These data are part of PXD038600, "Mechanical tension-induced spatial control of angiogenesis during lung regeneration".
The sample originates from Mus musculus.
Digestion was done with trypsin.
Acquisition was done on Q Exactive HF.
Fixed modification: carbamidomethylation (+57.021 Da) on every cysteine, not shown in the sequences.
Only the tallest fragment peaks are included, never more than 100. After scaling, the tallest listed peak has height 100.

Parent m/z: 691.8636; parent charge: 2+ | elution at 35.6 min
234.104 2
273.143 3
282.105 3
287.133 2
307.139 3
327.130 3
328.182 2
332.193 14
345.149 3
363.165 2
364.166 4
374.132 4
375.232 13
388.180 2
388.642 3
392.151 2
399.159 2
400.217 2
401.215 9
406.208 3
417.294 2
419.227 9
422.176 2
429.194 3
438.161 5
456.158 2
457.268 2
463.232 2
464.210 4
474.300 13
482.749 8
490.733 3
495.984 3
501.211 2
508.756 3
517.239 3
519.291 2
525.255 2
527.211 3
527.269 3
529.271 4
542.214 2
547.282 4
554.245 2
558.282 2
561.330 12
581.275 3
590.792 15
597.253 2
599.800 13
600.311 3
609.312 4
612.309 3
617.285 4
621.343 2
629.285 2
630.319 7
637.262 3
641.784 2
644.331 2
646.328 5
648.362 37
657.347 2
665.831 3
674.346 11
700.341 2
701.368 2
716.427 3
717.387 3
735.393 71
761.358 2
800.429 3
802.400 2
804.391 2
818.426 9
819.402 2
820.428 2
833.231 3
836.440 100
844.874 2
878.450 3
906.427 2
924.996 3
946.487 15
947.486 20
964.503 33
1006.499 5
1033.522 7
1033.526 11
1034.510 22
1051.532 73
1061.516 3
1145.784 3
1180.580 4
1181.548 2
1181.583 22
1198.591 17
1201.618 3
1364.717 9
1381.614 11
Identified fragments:
b3	332.19
internal FSQ	363.17
y3	375.23
b4-H2O	401.22
b4	419.23
y4-NH3	457.27
internal FSQT	464.21
y4	474.30
y9 2+	482.75
a5	519.29
b5-H2O	529.27
b5	547.28
y5	561.33
y11-H2O 2+	590.79
y11 2+	599.80
b6-H2O	630.32
y6	648.36
y7-H2O	717.39
y7	735.39
b8-H2O	804.39
y8-H2O	818.43
y8-NH3	819.40
y8	836.44
y9-H2O	946.49
y9	964.50
y10-H2O	1033.53
y10-NH3	1034.51
y10	1051.53
y11-H2O	1180.58
y11-NH3	1181.58
y11	1198.59
Leading candidate: ALFSQTSSSVSLR
Conf.: very high, 99%
Runners-up: n/a
Mods: none
Theoretical neutral mass: 1381.7201 Da
Bonds covered: 9 of 12
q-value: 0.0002